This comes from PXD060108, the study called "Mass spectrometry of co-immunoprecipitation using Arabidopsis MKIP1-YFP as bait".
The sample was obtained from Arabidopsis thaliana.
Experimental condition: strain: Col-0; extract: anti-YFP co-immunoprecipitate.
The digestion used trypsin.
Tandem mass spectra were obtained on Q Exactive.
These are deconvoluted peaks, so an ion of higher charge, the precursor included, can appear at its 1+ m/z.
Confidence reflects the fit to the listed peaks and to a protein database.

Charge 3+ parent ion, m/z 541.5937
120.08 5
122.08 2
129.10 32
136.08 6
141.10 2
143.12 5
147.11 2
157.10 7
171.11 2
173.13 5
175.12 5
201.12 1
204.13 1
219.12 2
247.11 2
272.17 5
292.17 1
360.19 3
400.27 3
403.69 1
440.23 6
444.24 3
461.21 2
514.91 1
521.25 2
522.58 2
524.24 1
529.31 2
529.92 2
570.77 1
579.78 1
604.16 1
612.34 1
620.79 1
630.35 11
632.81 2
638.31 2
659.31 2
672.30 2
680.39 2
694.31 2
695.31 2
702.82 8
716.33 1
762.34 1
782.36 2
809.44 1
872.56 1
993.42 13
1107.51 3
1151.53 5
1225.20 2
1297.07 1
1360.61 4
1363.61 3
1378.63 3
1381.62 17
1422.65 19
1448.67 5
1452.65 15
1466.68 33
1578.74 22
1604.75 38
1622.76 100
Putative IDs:
  GVSDLPGLTDTEKPR plus a calcium ion in place of two protons (+37.947 Da), site not determined | probable
Measured neutral mass: 1621.759 Da
Peak annotations: 175.12 [y1]; 272.17 [y2]; 400.27 [y3]; 529.31 [y4]; 630.35 [y5]; 1151.53 [y10]; 632.81 [y11^2]; 1466.68 [y13]; 522.58 [y14^3]; 157.10 [b2]; 993.42 [b10]; 612.34 [y5-18]; 129.10 [a2]; 1622.76 [precursor]